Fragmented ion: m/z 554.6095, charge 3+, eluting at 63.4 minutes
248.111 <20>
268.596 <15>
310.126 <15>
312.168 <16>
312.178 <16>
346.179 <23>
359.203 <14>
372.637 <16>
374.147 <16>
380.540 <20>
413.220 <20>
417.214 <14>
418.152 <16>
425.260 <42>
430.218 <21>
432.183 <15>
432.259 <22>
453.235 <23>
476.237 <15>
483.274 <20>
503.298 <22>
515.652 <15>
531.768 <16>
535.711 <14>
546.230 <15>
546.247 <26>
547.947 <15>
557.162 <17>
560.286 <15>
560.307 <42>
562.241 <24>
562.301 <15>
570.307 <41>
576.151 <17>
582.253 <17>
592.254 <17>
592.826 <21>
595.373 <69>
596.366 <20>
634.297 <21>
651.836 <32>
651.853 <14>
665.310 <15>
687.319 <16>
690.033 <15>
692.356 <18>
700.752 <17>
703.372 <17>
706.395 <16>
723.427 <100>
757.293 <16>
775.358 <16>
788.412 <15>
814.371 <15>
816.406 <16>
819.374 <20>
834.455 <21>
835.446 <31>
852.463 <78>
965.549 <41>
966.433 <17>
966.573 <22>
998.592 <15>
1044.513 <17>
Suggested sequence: EMVYC(+71.04)LEQGLIHR
Estimated probability: 0.99
Mods: propionamide on C5 | Molecular formula: C72H116N20O21S2 | Calculated mass: 1660.8065 Da | Precursor error: +0.1 ppm | Share of listed intensity explained: 36% | Bonds covered: 8 of 12 | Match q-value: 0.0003 | Protein match: Tuberin (TSC2, P49815) | Protein positions: 787-799 | Measured neutral mass: 1660.807 Da | Order taken from the database: E1-V3, G9-L10, H12-R13
Labelled peaks:
m/z 312.18: y2 +HR
m/z 425.26: y3 +I
m/z 595.37: y5 +GL
m/z 723.43: y6 +Q
m/z 852.46: y7 +E
m/z 965.55: y8 +L
m/z 483.27: y8 2+
m/z 570.31: y9 2+ +C(+71.04)
m/z 651.84: y10 2+ +Y
m/z 706.40: y6-NH3
m/z 834.46: y7-H2O
m/z 835.45: y7-NH3
m/z 692.36: y11-H2O 2+

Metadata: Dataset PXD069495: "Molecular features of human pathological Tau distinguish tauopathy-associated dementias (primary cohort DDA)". Species sampled: Homo sapiens. Sample conditions: material: cerebral cortex; clinical group: chronic traumatic encephalopathy; extract: sarkosyl-insoluble fraction. Digest: trypsin. Note that the instrument was timsTOF Pro.